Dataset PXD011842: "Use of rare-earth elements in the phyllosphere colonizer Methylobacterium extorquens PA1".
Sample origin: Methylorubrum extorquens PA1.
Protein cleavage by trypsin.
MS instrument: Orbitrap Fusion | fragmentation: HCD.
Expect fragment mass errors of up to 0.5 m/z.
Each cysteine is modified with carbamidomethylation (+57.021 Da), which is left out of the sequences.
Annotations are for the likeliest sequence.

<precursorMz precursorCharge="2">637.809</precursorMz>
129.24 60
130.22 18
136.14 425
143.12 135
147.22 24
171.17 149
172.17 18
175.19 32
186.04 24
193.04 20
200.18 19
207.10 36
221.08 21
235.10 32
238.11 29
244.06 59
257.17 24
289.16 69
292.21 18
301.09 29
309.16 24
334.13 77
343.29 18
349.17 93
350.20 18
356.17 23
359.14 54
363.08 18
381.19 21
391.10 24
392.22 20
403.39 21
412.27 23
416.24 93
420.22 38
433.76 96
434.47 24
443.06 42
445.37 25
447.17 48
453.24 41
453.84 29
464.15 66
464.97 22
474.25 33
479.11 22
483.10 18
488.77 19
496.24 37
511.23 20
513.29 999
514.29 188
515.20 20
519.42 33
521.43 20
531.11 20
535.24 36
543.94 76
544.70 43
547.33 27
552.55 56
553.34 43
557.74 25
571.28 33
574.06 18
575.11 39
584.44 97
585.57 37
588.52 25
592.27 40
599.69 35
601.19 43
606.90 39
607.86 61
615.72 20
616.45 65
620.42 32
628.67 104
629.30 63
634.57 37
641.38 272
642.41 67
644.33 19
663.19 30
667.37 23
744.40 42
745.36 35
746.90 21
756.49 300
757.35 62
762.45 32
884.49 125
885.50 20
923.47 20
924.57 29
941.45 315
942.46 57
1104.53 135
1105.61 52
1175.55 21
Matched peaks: 175.19 (y1); 359.14 (y3); 416.24 (y4); 513.29 (y5); 584.44 (y6); 641.38 (y7); 756.49 (y8); 884.49 (y9); 941.45 (y10); 1104.53 (y11); 1175.55 (y12); 171.17 (b2); 334.13 (b3); 519.42 (b5); 762.45 (b8); 496.24 (y5-NH3); 433.76 (y9-H2O(2+)); 923.47 (y10-H2O); 744.40 (b8-H2O); 143.12 (a2); 628.67 (prec-H2O(2+)); 136.14 (immonium Y); 514.29 (y5 iso1); 585.57 (y6 iso1); 642.41 (y7 iso1); 757.35 (y8 iso1); 885.50 (y9 iso1); 942.46 (y10 iso1); 1105.61 (y11 iso1)
Assignment: VAYGQDGAPGPSR
Confidence: 99%
Modifications: none | Molecular formula: C54H83N17O19 | Bonds covered: 11 of 12 | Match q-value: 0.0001 | Residues the ladder does not order: P11-S12